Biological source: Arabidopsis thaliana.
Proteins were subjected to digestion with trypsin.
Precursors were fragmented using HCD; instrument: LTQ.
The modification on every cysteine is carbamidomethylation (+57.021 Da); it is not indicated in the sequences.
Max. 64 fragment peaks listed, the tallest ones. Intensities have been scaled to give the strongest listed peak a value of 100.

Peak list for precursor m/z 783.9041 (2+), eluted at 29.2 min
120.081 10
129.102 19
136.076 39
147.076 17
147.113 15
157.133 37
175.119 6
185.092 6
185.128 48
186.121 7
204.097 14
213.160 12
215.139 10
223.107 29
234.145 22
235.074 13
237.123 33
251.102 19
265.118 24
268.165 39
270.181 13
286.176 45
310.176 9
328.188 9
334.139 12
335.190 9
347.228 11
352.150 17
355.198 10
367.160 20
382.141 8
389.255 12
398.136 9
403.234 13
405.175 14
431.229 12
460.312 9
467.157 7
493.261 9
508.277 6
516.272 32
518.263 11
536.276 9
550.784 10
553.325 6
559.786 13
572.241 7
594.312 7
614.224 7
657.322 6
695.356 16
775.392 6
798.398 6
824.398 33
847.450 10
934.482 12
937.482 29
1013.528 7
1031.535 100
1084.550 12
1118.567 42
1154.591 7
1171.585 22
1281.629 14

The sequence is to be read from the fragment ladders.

Charge 2+ and m/z 783.9041 put the neutral mass of the precursor at 1565.794 Da.

The y series goes from the C-terminus, and its starting value is water plus a proton (19.018):
y1 147.113: +128.095 = K
y2 234.145: +87.032 = S
y3 347.228: +113.083 = L/I
y4 460.312: +113.084 = L/I
y 847.450: +387.138 = an unread stretch
y 934.482: +87.032 = S
y 1031.535: +97.053 = P
y 1118.567: +87.032 = S
y 1281.629: +163.062 = Y
Remainder from the last y ion to MH+: 285.17 = an unread stretch

With a proton (1.007) as the starting point, the b ladder from the N-terminus reads:
b2 185.128: +184.121 = possibly A + L/I (order not shown)
b3 286.176: +101.048 = T
b5 536.276: +250.100 = possibly S + Y (order not shown)

These steps get as far as [184.121]TYSPS[387.138]LLSK, leaving the gaps open. L stands for leucine or isoleucine, which have the same mass.

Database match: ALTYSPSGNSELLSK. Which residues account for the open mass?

The gap of 184.121 is AL, calculated 184.121.
The gap of 387.138 is GNSE, calculated 387.139.
Whole peptide: calculated 1565.794 Da, measured 1565.794.

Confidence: 99%
Fragment annotation:
ion	m/z
y1	147.113
y2	234.145
y3	347.228
y4	460.312
y8	847.450
y9	934.482
y10	1031.535
y10++	516.272
y11	1118.567
y11++	559.786
y12	1281.629
b2	185.128
b3	286.176
b5	536.276
y1-H2O	129.102
y10-H2O	1013.528
y11-H2O++	550.784
b3-H2O	268.165
b4-H2O	431.229
b5-H2O	518.263
a2	157.133
a5	508.277
p-NH3++	775.392
internal SP	185.092
internal LT	215.139
internal YS-CO	223.107
internal TY-CO	237.123
internal YS	251.102
internal TY	265.118
internal TYS-H2O	334.139
internal TYS	352.150
immonium Y	136.076